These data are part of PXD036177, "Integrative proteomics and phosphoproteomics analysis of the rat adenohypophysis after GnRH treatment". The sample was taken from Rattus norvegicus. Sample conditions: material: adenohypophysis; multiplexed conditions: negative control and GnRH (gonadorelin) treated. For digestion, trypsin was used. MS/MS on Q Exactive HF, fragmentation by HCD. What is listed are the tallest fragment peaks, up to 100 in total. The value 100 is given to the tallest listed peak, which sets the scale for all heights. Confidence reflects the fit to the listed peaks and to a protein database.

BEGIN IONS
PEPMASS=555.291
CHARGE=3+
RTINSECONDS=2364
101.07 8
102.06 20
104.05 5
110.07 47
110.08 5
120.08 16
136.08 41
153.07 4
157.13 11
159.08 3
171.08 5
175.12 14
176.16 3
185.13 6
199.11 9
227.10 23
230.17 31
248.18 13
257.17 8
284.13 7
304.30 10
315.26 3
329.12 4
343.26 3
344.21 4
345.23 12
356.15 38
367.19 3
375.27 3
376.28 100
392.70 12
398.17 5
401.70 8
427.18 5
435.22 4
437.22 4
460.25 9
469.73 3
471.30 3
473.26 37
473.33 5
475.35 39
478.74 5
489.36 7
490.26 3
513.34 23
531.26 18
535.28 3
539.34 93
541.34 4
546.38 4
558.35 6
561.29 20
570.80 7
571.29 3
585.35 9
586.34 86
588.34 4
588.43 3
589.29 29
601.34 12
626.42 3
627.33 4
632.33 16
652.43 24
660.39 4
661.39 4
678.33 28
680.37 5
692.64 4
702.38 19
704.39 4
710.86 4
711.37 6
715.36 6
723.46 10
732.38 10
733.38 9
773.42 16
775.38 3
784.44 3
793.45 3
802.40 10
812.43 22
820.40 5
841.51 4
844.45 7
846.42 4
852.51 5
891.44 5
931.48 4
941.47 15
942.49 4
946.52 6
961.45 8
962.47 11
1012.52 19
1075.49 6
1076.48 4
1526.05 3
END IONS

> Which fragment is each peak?
175.12	y1 +R
345.23	y3 +AV
460.25	y4 +D
589.29	y5 +E
702.38	y6 +I
773.42	y7 +A
844.45	y8 +A
931.48	y9 +S
490.26	b2 +[TMT6plex]-EM
561.29	b3 +A
632.33	b4 +A
733.38	b5 +T
820.40	b6 +S
891.44	b7 +A
962.47	b8 +A
571.29	y5-H2O
715.36	b5-H2O
802.40	b6-H2O
102.06	E immonium
104.05	M immonium
230.17	intact tag

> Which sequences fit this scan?
#1 [TMT6plex]-EMAATSAAIEDAVR, probability 99%